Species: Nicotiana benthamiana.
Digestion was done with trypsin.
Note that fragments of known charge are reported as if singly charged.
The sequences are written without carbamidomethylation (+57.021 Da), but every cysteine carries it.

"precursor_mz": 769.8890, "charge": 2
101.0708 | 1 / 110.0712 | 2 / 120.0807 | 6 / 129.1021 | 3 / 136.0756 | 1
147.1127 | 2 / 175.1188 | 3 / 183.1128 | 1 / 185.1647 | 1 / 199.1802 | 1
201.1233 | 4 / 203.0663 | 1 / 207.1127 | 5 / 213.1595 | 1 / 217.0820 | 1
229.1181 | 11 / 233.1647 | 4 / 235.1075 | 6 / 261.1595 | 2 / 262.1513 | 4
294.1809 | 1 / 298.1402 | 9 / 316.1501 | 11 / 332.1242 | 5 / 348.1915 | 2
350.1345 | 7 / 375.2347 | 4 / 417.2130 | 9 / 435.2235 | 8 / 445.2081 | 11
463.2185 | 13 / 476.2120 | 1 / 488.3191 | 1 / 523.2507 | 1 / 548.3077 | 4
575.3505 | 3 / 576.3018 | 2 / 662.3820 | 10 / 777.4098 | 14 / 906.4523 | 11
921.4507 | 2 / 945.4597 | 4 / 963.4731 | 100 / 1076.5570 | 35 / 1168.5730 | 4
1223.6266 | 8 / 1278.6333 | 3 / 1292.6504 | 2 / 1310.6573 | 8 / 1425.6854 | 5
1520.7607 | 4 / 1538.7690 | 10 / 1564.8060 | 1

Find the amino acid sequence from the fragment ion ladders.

The neutral mass of the precursor (m/z 769.8890, 2+) is 1537.763 Da.

We read the y series from the C-terminus, starting from water plus a proton (19.018):
y1 175.1188: +156.1010 = R
y2 262.1513: +87.0325 = S
y3 375.2347: +113.0834 = L/I
y4 488.3191: +113.0844 = L/I
y5 575.3505: +87.0314 = S
y6 662.3820: +87.0315 = S
y7 777.4098: +115.0278 = D
y8 906.4523: +129.0425 = E
y9 963.4731: +57.0208 = G
y10 1076.5570: +113.0839 = L/I
y11 1223.6266: +147.0696 = F
y12 1310.6573: +87.0307 = S
y13 1425.6854: +115.0281 = D
Intact peptide (MH+) less the final y ion: 113.09 = L/I

b series read N-terminus first; origin at a proton (1.007):
b2 229.1181: +228.1108 = maybe D + L/I, or E + V, or M + P; order not shown
b3 316.1501: +87.0320 = S
b4 463.2185: +147.0684 = F
b5 576.3018: +113.0833 = L/I

Record: peptide IDSFIGEDSSIISR, matched; mass 1537.762 Da, calculated. Caveat: nothing in these steps tells L from I.

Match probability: 99%
Peak identities:
- 120.0807: imm F
- 175.1188: y1
- 201.1233: a2
- 203.0663: int DS
- 207.1127: int SF-CO
- 229.1181: b2
- 233.1647: int FI-CO
- 235.1075: int SF
- 261.1595: int FI
- 262.1513: y2
- 298.1402: b3-H2O
- 316.1501: b3
- 332.1242: int DSF-H2O
- 348.1915: int SFI
- 350.1345: int DSF
- 375.2347: y3
- 435.2235: a4
- 445.2081: b4-H2O
- 463.2185: b4
- 488.3191: y4
- 548.3077: a5
- 575.3505: y5
- 576.3018: b5
- 662.3820: y6
- 777.4098: y7
- 906.4523: y8
- 945.4597: y9-H2O
- 963.4731: y9
- 1076.5570: y10
- 1223.6266: y11
- 1292.6504: y12-H2O
- 1310.6573: y12
- 1425.6854: y13
- 1538.7690: parent